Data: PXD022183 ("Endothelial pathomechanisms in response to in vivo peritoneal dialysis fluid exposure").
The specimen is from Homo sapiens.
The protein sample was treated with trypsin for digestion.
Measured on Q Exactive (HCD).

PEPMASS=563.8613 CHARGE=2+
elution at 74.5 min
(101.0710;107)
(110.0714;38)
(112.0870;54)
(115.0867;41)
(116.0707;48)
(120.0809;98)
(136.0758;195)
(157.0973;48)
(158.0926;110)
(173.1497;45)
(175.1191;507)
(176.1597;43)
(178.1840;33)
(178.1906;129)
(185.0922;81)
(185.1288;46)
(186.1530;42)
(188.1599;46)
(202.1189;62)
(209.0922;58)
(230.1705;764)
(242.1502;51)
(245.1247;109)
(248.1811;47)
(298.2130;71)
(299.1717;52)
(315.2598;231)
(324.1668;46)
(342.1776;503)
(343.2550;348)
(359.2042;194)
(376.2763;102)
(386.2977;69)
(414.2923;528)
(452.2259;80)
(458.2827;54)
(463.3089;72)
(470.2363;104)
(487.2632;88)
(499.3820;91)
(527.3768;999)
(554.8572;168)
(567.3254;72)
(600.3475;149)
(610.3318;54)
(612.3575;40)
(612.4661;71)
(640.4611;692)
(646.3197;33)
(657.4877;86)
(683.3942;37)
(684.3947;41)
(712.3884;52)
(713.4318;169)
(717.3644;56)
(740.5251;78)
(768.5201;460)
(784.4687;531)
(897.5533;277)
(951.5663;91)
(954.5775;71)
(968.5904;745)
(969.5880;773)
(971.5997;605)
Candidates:
1. [TMT6plex]-LALIQPSR | 99%
Elemental formula: C48[13C]4H92N13[15N]O13; Theoretical neutral mass: 1125.7073 Da; Bond coverage: 6 of 7; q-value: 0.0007; Source protein: Phosphoserine phosphatase (PSPH, P78330); Neutral mass: 1125.708 Da
Ion assignments: {"immonium Q": 101.07, "immonium R-NH3": 112.09, "int(PS-CO)": 157.10, "y1-NH3": 158.09, "y1": 175.12, "int(PS)": 185.09, "int(AL)": 185.13, "tag ion": 230.17, "int(IQ)": 242.15, "y2-NH3": 245.12, "int(ALI)": 298.21, "a1": 315.26, "y3-NH3": 342.18, "b1": 343.26, "y3": 359.20, "a2": 386.30, "b2": 414.29, "y4-NH3": 470.24, "y4": 487.26, "a3": 499.38, "b3": 527.38, "parent-H2O^2": 554.86, "y5": 600.35, "a4": 612.47, "b4": 640.46, "y6": 713.43, "a5": 740.53, "b5": 768.52, "y7": 784.47}